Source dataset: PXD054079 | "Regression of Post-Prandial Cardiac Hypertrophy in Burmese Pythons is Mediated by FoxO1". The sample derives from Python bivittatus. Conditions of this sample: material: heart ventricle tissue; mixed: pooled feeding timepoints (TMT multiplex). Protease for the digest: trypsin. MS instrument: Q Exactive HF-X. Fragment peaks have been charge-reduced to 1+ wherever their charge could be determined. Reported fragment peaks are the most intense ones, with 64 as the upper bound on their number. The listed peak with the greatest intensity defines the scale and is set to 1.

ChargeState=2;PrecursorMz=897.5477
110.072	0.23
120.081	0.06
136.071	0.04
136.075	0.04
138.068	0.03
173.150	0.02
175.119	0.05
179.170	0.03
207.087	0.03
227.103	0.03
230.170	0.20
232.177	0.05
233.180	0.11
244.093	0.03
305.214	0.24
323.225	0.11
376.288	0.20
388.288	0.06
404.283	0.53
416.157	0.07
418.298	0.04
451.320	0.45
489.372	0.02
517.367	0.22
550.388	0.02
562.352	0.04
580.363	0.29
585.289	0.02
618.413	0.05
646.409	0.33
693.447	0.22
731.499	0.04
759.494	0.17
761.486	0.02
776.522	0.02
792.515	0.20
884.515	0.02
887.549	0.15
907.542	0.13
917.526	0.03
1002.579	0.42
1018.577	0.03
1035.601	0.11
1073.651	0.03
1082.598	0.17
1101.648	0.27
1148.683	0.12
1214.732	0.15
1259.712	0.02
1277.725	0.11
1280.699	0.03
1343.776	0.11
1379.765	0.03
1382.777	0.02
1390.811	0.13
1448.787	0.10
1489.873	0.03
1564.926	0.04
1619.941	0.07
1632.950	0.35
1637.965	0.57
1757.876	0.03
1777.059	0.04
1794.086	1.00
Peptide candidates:
  (+304.21)-VIELQDVIEK(+304.21) (confident)
Chemical formula: C69[13C]14H142N14[15N]4O24; Monoisotopic mass: 1793.0795 Da; Error: +0.7 ppm; Explained intensity: 67%; Bond coverage: 9 of 9; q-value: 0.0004; From protein: Liprin-alpha-1 isoform X5 (PPFIA1, A0A9F5IPA0); Observed mass: 1793.081 Da; Order not shown by the fragments: none
Annotated peaks:
110.072	0.23 = ?
120.081	0.06 = ?
136.071	0.04 = ?
136.075	0.04 = ?
138.068	0.03 = ?
173.150	0.02 = ?
175.119	0.05 = ?
179.170	0.03 = ?
207.087	0.03 = ?
227.103	0.03 = ?
230.170	0.20 = ?
232.177	0.05 = ?
233.180	0.11 = ?
244.093	0.03 = internal QD
305.214	0.24 = whole tag
323.225	0.11 = ?
376.288	0.20 = a1
388.288	0.06 = ?
404.283	0.53 = b1
416.157	0.07 = ?
418.298	0.04 = ?
451.320	0.45 = y1
489.372	0.02 = a2
517.367	0.22 = b2
550.388	0.02 = ?
562.352	0.04 = y2-18
580.363	0.29 = y2
585.289	0.02 = ?
618.413	0.05 = a3
646.409	0.33 = b3
693.447	0.22 = y3
731.499	0.04 = a4
759.494	0.17 = b4
761.486	0.02 = ?
776.522	0.02 = ?
792.515	0.20 = y4
884.515	0.02 = ?
887.549	0.15 = b5
907.542	0.13 = y5
917.526	0.03 = ?
1002.579	0.42 = b6
1018.577	0.03 = y6-17
1035.601	0.11 = y6
1073.651	0.03 = a7
1082.598	0.17 = ?
1101.648	0.27 = b7
1148.683	0.12 = y7
1214.732	0.15 = b8
1259.712	0.02 = y8-18
1277.725	0.11 = y8
1280.699	0.03 = ?
1343.776	0.11 = b9
1379.765	0.03 = ?
1382.777	0.02 = ?
1390.811	0.13 = y9
1448.787	0.10 = ?
1489.873	0.03 = ?
1564.926	0.04 = ?
1619.941	0.07 = ?
1632.950	0.35 = ?
1637.965	0.57 = ?
1757.876	0.03 = ?
1777.059	0.04 = ?
1794.086	1.00 = precursor